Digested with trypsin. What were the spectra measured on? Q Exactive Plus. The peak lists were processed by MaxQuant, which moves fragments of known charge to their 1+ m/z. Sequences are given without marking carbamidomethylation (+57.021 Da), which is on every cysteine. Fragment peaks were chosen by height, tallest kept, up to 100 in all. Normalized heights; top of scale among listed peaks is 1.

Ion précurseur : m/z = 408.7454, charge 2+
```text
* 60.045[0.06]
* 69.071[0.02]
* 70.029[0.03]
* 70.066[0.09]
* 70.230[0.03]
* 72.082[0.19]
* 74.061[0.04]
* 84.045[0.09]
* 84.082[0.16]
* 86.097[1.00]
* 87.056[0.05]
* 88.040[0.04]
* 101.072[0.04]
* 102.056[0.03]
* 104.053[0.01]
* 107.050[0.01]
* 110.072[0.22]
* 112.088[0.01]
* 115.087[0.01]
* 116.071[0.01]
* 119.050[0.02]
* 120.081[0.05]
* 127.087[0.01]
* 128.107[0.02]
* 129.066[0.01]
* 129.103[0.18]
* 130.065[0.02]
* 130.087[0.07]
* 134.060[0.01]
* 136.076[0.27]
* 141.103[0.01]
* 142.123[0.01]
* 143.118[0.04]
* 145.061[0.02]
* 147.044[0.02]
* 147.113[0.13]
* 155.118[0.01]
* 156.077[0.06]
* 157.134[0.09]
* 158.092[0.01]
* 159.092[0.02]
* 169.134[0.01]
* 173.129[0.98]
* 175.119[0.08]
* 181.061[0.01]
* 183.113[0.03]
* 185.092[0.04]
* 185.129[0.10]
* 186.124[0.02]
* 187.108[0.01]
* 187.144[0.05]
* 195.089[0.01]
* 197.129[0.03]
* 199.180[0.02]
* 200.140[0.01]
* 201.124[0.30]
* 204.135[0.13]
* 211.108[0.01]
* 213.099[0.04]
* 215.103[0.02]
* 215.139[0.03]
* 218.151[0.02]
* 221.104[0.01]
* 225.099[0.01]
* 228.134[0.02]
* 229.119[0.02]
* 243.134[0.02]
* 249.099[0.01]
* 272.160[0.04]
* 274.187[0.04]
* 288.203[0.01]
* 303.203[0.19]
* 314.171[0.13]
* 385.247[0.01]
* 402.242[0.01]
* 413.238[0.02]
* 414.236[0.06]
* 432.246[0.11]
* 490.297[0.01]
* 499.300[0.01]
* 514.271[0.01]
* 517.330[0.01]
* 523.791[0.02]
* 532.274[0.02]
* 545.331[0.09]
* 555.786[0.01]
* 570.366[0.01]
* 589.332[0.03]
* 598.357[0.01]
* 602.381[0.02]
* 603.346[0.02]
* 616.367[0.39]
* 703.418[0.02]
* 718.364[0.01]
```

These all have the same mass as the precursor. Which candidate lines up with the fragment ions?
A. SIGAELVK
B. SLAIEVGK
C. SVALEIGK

SLAIEVGK, labeled B. Matched b and y ions: 3 for A, 9 for B and 3 for C.

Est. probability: 99%
Labelled peaks: a1+ = 60.05; imm(V) = 72.08; imm(E-H2O) = 84.05; imm(K-NH3) = 84.08; imm(L/I) = 86.10; imm(E) = 102.06; y1-H2O+ = 129.10; y1-NH3+ = 130.09; y1+ = 147.11; LA-CO internal = 157.13; a2+ = 173.13; b2-H2O+ = 183.11; LA internal = 185.13; y2-H2O+ = 186.12; y2-NH3+ = 187.11; b2+ = 201.12; y2+ = 204.14; EV-H2O internal = 211.11; IE-CO internal = 215.14; EV internal = 229.12; IE internal = 243.13; b3+ = 272.16; y3+ = 303.20; AIE internal = 314.17; b4+ = 385.25; AIEV internal = 413.24; y4-H2O+ = 414.24; y4+ = 432.25; y5+ = 545.33; y6-H2O+ = 598.36; y6+ = 616.37